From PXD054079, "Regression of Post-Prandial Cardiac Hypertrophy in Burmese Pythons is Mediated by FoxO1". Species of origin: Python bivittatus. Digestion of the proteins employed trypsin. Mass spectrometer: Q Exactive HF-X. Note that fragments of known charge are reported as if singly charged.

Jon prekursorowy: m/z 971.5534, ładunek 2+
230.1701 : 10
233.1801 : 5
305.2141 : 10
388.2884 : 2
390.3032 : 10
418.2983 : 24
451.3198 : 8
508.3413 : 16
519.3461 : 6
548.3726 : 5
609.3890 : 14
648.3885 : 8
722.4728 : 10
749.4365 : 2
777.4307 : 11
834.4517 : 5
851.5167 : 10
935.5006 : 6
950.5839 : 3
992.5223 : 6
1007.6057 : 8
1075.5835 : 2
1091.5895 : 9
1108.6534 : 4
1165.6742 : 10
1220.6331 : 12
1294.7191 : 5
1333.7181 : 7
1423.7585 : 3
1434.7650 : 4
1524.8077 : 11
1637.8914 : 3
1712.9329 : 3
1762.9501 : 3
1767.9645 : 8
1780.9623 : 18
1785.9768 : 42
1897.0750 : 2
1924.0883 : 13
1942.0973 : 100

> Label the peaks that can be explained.
305.21 -> intact tag, 390.30 -> a1, 418.30 -> b1, 451.32 -> y1, 508.34 -> y2, 519.35 -> b2, 609.39 -> y3, 648.39 -> b3, 722.47 -> y4, 749.44 -> a4, 777.43 -> b4, 834.45 -> b5, 851.52 -> y5, 935.50 -> b6, 950.58 -> y6, 992.52 -> b7, 1007.61 -> y7, 1091.59 -> b8, 1108.65 -> y8, 1165.67 -> y9, 1220.63 -> b9, 1294.72 -> y10, 1333.72 -> b10, 1423.76 -> y11, 1434.77 -> b11, 1524.81 -> y12, 1942.10 -> p

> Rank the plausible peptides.
[TMTpro]-ITEEGTGVELTGK[TMTpro]
Posterior probability: 0.99

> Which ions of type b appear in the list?
b1, b2, b3, b4, b5, b6, b7, b8, b9, b10 and b11.

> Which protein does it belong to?
Alpha-2-macroglobulin-like (LOC103049361, A0A9F5IN91), residues 330 to 342.